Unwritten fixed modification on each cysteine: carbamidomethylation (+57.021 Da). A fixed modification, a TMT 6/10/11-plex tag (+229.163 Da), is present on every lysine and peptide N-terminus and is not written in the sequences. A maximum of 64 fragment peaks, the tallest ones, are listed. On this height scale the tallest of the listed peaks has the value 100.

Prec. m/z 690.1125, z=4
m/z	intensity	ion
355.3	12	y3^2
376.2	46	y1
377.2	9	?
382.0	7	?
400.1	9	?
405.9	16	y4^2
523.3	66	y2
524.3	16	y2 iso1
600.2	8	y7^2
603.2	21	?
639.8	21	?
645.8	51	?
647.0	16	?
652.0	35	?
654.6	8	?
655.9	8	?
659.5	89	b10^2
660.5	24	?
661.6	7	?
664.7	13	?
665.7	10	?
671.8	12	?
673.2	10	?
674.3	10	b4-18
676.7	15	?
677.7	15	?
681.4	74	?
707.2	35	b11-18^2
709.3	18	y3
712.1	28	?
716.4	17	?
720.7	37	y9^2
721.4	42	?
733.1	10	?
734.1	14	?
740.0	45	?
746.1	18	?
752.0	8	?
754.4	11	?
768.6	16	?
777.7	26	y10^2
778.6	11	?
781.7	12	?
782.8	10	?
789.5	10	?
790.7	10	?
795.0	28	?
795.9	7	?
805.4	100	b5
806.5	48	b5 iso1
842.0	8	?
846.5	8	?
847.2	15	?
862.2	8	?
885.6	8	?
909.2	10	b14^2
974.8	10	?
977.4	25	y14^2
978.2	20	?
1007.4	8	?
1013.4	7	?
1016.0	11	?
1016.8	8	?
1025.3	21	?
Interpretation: FLSDIPSSQILQEEMTWM(ox)K
How sure: 99%
Alternative assignments: none found
Modified residues: oxidation on M18 | Elemental formula: C118[13C]8H199N25[15N]2O37S2 | Error: +1.4 ppm | Bonds covered: 9 of 18 | Taxon: Homo sapiens | Residues the ladder does not order: F1-I5, P6-Q9, L11-Q12

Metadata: The origin of the sample is Homo sapiens. The sample: material: cell line lysate. The protein sample was treated with trypsin for digestion. Fragmentation: CID; instrument: Orbitrap Fusion. Low-resolution MS/MS; allow 0.5 m/z on fragment masses.